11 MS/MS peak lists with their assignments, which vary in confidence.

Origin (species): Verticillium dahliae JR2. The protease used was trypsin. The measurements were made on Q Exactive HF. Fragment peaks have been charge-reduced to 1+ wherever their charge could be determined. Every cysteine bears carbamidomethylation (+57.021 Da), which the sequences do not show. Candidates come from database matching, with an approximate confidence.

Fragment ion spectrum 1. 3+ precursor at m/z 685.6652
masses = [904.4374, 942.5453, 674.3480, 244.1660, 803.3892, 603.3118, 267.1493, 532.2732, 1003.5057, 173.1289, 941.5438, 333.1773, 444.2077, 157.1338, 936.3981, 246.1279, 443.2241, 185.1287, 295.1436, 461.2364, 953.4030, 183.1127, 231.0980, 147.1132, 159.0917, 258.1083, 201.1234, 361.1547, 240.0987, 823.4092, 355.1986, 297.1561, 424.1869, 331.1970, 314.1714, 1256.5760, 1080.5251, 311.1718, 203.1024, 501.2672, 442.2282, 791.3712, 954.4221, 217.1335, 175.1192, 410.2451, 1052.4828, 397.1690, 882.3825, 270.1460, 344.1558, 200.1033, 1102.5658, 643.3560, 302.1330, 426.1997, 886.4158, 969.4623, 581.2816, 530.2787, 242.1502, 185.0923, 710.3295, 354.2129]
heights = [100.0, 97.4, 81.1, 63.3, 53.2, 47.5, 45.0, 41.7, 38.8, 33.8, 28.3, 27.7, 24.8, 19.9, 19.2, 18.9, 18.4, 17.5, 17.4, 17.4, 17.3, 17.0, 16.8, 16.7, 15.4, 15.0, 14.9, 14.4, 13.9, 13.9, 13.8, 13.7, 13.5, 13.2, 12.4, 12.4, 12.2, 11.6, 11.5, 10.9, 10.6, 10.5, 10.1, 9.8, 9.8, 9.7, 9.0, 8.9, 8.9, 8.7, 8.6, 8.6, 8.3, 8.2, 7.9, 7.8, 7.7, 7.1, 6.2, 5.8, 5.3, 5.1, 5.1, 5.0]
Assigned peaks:
147.1132	y1
159.0917	imm. W
173.1289	int(VT-CO)
183.1127	int(VT-H2O)
200.1033	int(AQ)
201.1234	int(VT)
203.1024	int(TE-CO)
231.0980	int(TE)
242.1502	int(AAV)
267.1493	a2
295.1436	b2
302.1330	int(TEA)
333.1773	y3
344.1558	int(NSAA)
424.1869	b3
443.2241	y4-H2O
444.2077	y4-NH3
461.2364	y4
532.2732	y5
603.3118	y6
674.3480	y7
803.3892	y8
882.3825	b7
904.4374	y9
936.3981	b8-NH3
1003.5057	y10
1052.4828	b9
1102.5658	y11
Rank 1: FFEWNSAAVVTEAAAQGEK
Chance of being right: 0.99
Modifications: none
Error: -0.4 ppm
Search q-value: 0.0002
Organism: Verticillium dahliae
Residues the ladder does not order: W4-A7, G17-E18

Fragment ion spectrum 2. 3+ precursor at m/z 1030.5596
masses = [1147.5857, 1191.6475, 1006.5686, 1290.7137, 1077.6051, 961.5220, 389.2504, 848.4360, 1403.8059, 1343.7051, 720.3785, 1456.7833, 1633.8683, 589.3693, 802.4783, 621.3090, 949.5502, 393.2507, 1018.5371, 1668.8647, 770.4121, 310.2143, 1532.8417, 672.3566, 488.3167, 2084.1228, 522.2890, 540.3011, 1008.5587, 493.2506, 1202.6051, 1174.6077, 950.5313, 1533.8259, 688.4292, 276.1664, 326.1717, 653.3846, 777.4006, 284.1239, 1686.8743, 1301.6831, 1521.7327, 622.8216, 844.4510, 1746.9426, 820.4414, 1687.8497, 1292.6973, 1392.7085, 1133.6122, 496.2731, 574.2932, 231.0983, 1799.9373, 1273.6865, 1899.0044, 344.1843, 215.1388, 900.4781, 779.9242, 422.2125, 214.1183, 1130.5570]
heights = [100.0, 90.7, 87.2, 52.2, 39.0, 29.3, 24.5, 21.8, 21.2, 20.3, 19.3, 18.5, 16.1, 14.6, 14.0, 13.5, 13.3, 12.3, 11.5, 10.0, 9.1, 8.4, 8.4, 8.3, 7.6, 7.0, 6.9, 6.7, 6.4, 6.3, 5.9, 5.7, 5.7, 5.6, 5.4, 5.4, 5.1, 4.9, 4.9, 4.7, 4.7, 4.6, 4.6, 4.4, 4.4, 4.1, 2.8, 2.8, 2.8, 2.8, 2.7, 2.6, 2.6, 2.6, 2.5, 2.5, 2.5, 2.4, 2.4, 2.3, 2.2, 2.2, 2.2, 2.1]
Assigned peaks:
214.1183	b2
215.1388	int(LT)
231.0983	int(TE)
276.1664	y2
284.1239	int(GEP)
310.2143	int(PVL)
326.1717	int(EPV)
389.2504	y3
422.2125	b4
488.3167	y4
493.2506	b5
540.3011	int(PVLTE)
574.2932	b13++
589.3693	y5
621.3090	b7
622.8216	b14++
653.3846	int(PVLTEL)
672.3566	b15++
688.4292	y6
720.3785	b8
770.4121	b17-H2O++
777.4006	b9
802.4783	y7
820.4414	a10
848.4360	b10
900.4781	b19++
949.5502	y8
961.5220	b11
1006.5686	y9
1018.5371	b12
1077.6051	y10
1130.5570	b13-NH3
1147.5857	b13
1174.6077	y11-NH3
1191.6475	y11
1273.6865	y12-NH3
1290.7137	y12
1301.6831	b27++
1343.7051	b15
1403.8059	y13
1456.7833	b16
1532.8417	y14
1633.8683	y15
1668.8647	b18-H2O
1686.8743	b18
2084.1228	b22
Rank 1: NVAHAGAVGALGEPVLTELVNAGFNVTVLTR
Chance of being right: 0.99
Modifications: none
Error: -3.2 ppm
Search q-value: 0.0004
Residues the ladder does not order: N1-V2, A3-H4, G6-A7, T30-R31

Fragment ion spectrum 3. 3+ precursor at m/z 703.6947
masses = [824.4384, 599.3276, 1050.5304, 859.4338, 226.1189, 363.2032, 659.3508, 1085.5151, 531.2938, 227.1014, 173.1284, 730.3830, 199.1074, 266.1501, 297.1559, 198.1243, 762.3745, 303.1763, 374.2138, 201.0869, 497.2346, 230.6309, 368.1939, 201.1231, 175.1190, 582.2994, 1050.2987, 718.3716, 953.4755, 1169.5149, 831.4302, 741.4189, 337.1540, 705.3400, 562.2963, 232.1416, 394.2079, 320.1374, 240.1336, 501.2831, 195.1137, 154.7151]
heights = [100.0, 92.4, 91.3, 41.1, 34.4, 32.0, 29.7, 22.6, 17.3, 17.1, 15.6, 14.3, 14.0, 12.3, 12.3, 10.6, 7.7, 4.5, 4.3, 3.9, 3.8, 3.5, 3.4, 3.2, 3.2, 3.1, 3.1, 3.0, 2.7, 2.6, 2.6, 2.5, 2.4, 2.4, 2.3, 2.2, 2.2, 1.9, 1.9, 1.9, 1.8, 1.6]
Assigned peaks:
173.1284	a2
175.1190	y1
195.1137	int(PP)
198.1243	int(PQ-CO)
199.1074	int(EP-CO)
201.0869	int(AE)
201.1231	b2
226.1189	int(PQ)
227.1014	int(EP)
232.1416	y2
240.1336	int(APA)
266.1501	int(PPA)
297.1559	int(PAQ)
303.1763	y3
363.2032	int(PPPA)
368.1939	int(APAQ)
374.2138	y4
497.2346	int(PAQAE)
531.2938	int(PPPAPA)
562.2963	int(PPAPAQ)
582.2994	y6-NH3
599.3276	y6
824.4384	y8
953.4755	y9
1050.5304	y10
Rank 1: SLPPPAPAQAEPEPQPQAAGR
Chance of being right: 0.90
Modifications: none
Error: -1.3 ppm
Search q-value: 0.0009
Residues the ladder does not order: S1-L2, P3-E11, P14-Q15, P16-Q17

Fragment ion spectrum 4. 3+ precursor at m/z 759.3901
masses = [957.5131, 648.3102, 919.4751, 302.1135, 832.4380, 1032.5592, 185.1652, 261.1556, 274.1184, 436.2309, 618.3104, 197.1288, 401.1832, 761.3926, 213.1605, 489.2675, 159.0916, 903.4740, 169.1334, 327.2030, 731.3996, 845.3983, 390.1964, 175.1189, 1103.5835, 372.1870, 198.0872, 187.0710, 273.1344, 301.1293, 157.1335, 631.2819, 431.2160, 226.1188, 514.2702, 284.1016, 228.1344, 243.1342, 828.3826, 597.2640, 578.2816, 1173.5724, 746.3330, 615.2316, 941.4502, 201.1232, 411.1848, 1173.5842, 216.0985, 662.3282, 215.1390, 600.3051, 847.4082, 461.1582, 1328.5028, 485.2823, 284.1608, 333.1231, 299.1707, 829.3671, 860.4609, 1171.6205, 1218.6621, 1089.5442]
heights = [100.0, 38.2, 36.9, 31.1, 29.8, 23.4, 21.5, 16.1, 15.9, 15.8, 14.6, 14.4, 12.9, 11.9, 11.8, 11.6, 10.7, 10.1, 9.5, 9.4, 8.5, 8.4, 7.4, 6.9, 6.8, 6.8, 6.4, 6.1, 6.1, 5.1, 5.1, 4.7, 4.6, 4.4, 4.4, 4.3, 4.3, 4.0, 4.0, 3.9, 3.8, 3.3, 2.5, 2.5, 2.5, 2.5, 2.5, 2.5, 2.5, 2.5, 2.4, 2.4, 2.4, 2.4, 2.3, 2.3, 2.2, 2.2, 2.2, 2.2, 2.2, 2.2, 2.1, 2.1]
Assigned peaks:
159.0916	imm. W
185.1652	a2
213.1605	b2
261.1556	y2
299.1707	int(ALN)
327.2030	b3
333.1231	int(CTA)
372.1870	y3-H2O
390.1964	y3
431.2160	int(STLE)
461.1582	int(NWC)
489.2675	y4
600.3051	y5-H2O
618.3104	y5
731.3996	y6
832.4380	y7
845.3983	b7
919.4751	y8
941.4502	b8-NH3
1032.5592	y9
1173.5724	b10
Rank 1: LVNWCTALNTALSTLEVENK
Chance of being right: 0.99
Modifications: only the fixed ones
Error: -1.5 ppm
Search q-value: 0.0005
Residues the ladder does not order: L1-V2, W4-A7, L8-T10, N19-K20

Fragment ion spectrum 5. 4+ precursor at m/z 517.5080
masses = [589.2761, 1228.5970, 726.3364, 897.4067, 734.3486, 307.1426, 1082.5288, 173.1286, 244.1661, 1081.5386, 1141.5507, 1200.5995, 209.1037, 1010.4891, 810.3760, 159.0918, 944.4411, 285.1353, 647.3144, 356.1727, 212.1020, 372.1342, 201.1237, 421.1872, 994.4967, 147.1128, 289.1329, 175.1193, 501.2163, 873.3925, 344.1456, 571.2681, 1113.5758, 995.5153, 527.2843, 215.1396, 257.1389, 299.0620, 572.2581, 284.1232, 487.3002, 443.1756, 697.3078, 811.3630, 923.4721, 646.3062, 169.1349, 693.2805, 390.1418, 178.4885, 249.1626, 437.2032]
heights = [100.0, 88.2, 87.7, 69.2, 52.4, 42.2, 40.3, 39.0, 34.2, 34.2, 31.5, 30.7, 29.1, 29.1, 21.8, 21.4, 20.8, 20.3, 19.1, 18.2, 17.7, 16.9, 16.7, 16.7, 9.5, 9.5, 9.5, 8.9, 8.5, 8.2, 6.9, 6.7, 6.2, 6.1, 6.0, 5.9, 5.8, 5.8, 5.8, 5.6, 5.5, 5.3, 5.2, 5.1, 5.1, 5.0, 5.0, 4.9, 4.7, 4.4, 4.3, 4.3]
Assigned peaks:
147.1128	y1
173.1286	a2
201.1237	b2
289.1329	y2-H2O
307.1426	y2
356.1727	int(AFH)
372.1342	int(PNC)
421.1872	y3
437.2032	y7++
501.2163	y4-NH3
589.2761	y5
726.3364	y6
873.3925	y7
944.4411	y8
1010.4891	b8
Rank 1: LSLDRFDYLAFHAPNCK
Chance of being right: 0.99
Modifications: only the fixed ones
Error: -0.7 ppm
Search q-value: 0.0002
Residues the ladder does not order: L1-S2, L3-Y8, A13-P14

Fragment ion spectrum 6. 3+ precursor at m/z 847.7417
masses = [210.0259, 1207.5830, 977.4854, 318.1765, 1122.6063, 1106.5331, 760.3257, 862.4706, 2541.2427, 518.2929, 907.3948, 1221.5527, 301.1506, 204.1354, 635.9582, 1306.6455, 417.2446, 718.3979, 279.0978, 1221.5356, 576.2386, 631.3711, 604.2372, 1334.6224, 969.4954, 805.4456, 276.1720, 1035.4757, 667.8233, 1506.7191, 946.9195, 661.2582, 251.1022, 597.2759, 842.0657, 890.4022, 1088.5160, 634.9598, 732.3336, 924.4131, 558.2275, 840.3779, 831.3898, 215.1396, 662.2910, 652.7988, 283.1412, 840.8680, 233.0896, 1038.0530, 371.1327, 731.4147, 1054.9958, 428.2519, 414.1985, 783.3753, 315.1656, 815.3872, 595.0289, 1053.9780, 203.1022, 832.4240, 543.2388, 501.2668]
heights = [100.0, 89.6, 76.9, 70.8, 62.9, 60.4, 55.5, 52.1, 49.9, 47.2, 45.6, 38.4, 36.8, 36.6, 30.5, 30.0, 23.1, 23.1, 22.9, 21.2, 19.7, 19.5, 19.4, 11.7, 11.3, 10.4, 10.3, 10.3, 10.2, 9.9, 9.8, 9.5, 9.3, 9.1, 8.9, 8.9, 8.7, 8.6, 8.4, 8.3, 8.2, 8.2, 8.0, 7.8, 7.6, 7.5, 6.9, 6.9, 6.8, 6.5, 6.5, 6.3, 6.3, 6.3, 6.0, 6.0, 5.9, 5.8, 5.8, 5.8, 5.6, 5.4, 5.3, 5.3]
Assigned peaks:
204.1354	y2
215.1396	int(IT)
251.1022	a2
276.1720	int(FK)
279.0978	b2
301.1506	y3-NH3
315.1656	int(KGE)
318.1765	y3
417.2446	y4
428.2519	int(KGEI)
501.2668	y5-NH3
518.2929	y5
576.2386	a5
604.2372	b5
631.3711	y6
661.2582	b6
667.8233	b12++
732.3336	a7
760.3257	b7
805.4456	y8
840.3779	b15++
842.0657	precursor-NH3+++
862.4706	y9
907.3948	b8
946.9195	b18-H2O++
969.4954	y19++
977.4854	y10
1035.4757	b9
1053.9780	b20-H2O++
1088.5160	y11-H2O
1106.5331	y11
1207.5830	y12
1221.5527	b11
1306.6455	a12
1334.6224	b12
1506.7191	y15
Rank 1: YDSTHGVFKGEITEDGSSLTVNGK
Chance of being right: 0.99
Modifications: none
Error: +0.1 ppm
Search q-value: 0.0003
Residues the ladder does not order: Y1-D2, S3-H5, G10-E11, G23-K24

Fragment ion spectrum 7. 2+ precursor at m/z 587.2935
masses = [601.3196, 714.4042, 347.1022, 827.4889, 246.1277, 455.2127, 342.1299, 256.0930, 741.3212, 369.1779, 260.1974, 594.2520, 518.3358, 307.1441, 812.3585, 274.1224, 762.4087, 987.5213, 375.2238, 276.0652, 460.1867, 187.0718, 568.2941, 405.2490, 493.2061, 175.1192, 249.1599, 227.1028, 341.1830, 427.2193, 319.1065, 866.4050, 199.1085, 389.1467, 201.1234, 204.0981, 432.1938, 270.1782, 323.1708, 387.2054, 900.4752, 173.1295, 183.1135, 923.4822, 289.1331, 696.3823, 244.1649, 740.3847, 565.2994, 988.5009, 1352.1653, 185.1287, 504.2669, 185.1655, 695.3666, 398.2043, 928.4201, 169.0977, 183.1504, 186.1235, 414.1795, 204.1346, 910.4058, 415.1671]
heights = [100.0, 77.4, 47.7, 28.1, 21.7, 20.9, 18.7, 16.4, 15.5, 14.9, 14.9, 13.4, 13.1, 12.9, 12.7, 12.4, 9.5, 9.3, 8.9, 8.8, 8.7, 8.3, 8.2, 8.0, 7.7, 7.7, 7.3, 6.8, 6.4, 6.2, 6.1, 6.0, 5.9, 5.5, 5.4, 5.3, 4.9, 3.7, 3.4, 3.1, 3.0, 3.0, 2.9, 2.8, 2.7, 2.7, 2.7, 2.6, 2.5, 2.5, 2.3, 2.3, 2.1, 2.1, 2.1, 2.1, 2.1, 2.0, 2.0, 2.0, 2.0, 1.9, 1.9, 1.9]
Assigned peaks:
187.0718	b2
199.1085	int(PE-CO)
227.1028	int(PE)
246.1277	int(CI-CO)
260.1974	y2
274.1224	int(CI)
276.0652	int(DC)
319.1065	a3
342.1299	int(PED)
347.1022	b3
375.2238	y3
387.2054	int(CIL)
389.1467	int(DCI)
432.1938	a4
455.2127	int(LPED)
460.1867	b4
504.2669	y4
601.3196	y5
714.4042	y6
827.4889	y7
987.5213	y8
Rank 1: ADCILPEDIK
Chance of being right: 0.99
Modifications: only the fixed ones
Error: -1.9 ppm
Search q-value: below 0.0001
Residues the ladder does not order: A1-D2, I9-K10

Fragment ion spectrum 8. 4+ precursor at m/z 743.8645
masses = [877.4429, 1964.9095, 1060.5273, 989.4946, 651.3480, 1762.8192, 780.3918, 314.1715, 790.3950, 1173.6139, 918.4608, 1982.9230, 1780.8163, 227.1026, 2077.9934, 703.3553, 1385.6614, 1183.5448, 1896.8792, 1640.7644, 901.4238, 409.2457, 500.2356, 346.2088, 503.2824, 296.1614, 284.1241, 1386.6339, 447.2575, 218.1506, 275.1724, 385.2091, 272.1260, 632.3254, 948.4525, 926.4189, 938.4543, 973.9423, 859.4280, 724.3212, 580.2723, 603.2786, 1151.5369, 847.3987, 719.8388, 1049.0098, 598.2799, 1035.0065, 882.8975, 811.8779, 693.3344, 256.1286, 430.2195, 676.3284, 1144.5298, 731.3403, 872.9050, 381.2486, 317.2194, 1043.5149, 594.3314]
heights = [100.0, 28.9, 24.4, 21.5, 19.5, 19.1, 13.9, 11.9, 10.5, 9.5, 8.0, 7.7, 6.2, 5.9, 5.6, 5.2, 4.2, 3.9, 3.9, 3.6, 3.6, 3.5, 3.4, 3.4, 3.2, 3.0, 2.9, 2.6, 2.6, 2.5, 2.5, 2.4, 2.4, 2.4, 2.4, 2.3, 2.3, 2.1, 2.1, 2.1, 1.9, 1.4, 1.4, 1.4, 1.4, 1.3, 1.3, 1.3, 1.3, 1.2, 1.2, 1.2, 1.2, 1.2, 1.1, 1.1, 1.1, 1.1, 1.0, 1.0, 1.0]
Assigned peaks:
218.1506	y2
227.1026	int(PE)
256.1286	int(PAS)
272.1260	int(PSS)
275.1724	y3
284.1241	int(PEG)
346.2088	y4
385.2091	int(PSSI)
430.2195	y9-H2O++
447.2575	y5
500.2356	int(PSSID)
594.3314	y6
603.2786	int(PEGFTA)
651.3480	y7
693.3344	b13++
780.3918	y8
811.8779	b16-H2O++
859.4280	y9-H2O
877.4429	y9
926.4189	b9
948.4525	b19++
1060.5273	y11-NH3
1151.5369	b11
1385.6614	b13
1640.7644	b16
1964.9095	b20-H2O
1982.9230	b20
2077.9934	b21-H2O
Rank 1: TTPSSIDHSPQPHPASPTGSLPEGFTAGAK
Chance of being right: 0.90
Modifications: none
Error: -0.8 ppm
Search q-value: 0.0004
Organism: Verticillium dahliae
Residues the ladder does not order: T1-S9, P10-Q11, P12-H13, P14-S16, P17-G19, A29-K30

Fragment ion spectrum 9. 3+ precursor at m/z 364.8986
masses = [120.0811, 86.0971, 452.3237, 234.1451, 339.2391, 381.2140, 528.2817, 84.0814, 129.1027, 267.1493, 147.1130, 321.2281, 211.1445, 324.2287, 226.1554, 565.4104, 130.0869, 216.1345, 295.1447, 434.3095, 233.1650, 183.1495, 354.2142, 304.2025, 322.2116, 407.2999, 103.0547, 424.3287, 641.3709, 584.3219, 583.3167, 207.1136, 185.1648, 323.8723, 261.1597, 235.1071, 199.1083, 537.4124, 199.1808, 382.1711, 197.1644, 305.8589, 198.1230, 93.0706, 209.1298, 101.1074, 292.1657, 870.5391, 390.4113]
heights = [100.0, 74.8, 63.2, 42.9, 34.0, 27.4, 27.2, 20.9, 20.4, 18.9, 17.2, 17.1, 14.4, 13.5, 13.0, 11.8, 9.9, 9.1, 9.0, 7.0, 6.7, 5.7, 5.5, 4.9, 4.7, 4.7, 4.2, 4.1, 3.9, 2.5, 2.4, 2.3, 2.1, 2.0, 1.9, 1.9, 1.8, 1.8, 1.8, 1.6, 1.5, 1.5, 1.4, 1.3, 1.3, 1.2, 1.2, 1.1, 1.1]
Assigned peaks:
84.0814	imm. K-NH3
86.0971	imm. L/I
101.1074	a1
120.0811	imm. F
129.1027	y1-H2O
130.0869	y1-NH3
147.1130	y1
183.1495	int(PL-CO)
207.1136	int(FS-CO)
209.1298	b2-NH3
211.1445	int(PL)
216.1345	y2-H2O
226.1554	b2
233.1650	int(IF-CO)
234.1451	y2
235.1071	int(FS)
261.1597	int(IF)
267.1493	int(FF-CO)
295.1447	int(FF)
321.2281	b3-H2O
322.2116	b3-NH3
324.2287	int(PLI)
339.2391	b3
381.2140	y3
424.3287	a4
434.3095	b4-H2O
452.3237	b4
528.2817	y4
537.4124	a5
565.4104	b5
641.3709	y5
Rank 1: KPLIIFFSK
Chance of being right: 0.99
Modifications: none
Error: -0.3 ppm
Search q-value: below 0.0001
Residues the ladder does not order: K1-P2

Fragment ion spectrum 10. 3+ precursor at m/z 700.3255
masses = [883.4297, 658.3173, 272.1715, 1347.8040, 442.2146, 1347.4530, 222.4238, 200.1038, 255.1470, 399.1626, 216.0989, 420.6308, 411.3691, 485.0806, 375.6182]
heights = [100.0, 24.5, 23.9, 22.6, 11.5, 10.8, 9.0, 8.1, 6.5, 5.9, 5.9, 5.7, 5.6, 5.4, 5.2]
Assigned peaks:
200.1038	int(AQ)
216.0989	b2
255.1470	y2-NH3
272.1715	y2
442.2146	y8++
658.3173	y6
883.4297	y8
Rank 1: SQDATEASGVAQAPQGAEEPR
Chance of being right: 0.60
Lower-ranked matches: anything else 0.40

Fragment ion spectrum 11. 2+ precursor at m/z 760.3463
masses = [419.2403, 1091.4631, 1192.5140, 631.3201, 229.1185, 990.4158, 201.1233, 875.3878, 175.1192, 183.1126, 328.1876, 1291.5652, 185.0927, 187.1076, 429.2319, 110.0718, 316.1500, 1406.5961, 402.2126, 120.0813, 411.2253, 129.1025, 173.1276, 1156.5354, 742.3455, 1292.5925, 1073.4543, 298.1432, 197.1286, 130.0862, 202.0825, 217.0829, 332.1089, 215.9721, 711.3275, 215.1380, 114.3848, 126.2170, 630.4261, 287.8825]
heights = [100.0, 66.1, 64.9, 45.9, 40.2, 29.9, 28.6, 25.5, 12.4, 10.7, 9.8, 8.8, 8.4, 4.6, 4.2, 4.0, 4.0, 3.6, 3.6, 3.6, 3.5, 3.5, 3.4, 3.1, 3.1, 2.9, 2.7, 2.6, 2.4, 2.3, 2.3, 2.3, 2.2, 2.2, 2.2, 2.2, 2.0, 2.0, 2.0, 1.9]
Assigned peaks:
120.0813	imm. F
175.1192	y1
201.1233	a2
217.0829	int(TD)
229.1185	b2
316.1500	int(DVT)
328.1876	b3
332.1089	int(TDD)
402.2126	y3-NH3
411.2253	b4-H2O
419.2403	y3
429.2319	b4
631.3201	y5
742.3455	y6-H2O
875.3878	y7
990.4158	y8
1073.4543	y9-H2O
1091.4631	y9
1192.5140	y10
1406.5961	y12
Rank 1: LDVTTDDEPDPFR
Chance of being right: 0.99
Modifications: none
Error: -3.8 ppm
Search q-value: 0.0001
Residues the ladder does not order: D7-E8, P9-D10, P11-F12